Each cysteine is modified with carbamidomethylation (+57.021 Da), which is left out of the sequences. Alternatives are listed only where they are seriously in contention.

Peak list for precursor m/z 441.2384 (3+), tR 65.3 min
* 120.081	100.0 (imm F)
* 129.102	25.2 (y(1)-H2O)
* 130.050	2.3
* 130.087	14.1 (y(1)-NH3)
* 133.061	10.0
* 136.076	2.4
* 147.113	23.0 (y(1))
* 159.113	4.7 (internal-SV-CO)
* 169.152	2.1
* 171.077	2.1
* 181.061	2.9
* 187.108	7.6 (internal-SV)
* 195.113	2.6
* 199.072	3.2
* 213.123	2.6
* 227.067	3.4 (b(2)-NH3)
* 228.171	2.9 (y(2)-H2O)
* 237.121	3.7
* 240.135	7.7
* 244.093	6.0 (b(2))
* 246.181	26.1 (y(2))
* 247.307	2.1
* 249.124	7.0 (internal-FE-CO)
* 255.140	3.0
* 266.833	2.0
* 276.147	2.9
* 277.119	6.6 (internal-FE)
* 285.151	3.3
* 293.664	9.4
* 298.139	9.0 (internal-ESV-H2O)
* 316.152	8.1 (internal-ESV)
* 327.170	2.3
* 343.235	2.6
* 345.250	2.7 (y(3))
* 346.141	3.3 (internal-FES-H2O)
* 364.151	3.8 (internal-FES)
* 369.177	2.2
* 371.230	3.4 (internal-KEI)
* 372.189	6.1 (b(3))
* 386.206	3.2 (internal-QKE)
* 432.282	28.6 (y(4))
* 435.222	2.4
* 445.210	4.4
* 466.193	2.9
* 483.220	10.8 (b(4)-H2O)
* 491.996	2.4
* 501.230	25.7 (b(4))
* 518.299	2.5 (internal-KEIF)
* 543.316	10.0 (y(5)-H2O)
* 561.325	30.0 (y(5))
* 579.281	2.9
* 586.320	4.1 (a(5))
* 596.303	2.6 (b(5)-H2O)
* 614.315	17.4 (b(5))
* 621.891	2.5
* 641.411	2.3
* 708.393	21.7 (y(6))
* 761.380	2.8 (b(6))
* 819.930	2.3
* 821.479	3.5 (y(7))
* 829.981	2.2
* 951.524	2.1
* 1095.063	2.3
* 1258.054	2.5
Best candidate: DQKEIFESVVK
Estimated probability: 0.99
Other possibilities: none close
Elemental formula: C59H96N14O20
Theoretical neutral mass: 1320.6925 Da
Error: +0.6 ppm
Explained intensity: 81%
From protein: Kinesin-like protein KIF20B isoform X1 (LOC113499871, A0A7E5W7P1)
Organism: Trichoplusia ni
Precursor neutral mass: 1320.693 Da
Order taken from the database: D1-Q2

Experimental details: The sample originates from Trichoplusia ni. The protease here was Asp-N. Instrument: Orbitrap Exploris 480 (fragmentation by HCD).